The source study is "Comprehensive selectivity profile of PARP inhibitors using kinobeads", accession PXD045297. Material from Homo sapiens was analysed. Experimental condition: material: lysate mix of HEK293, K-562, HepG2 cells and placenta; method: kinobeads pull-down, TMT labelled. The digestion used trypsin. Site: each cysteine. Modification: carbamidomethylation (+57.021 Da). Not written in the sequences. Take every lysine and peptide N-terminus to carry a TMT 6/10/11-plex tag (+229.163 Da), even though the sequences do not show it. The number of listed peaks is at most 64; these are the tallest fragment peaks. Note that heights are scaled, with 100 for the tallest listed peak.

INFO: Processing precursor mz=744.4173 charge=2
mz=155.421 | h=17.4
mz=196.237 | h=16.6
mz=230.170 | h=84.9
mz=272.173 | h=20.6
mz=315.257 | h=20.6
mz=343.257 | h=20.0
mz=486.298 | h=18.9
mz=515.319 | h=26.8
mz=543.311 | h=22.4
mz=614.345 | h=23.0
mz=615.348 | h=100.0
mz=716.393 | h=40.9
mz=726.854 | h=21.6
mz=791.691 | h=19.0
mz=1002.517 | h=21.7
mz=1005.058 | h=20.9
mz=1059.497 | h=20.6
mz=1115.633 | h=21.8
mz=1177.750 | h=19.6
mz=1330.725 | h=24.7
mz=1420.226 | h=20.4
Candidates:
1) LSSINEEITPR: secure, 99%
Formula: C61[13C]4H111N16[15N]O22; Calculated mass: 1486.8194 Da; Mass error: +0.4 ppm; Intensity explained: 51%; Protein's organism: Homo sapiens; Specificity: one end was not made by the enzyme
Fragment ions:
230.170	whole tag
272.173	y2
315.257	a1
343.257	b1
486.298	y4
615.348	y5
1002.517	b7
1115.633	b8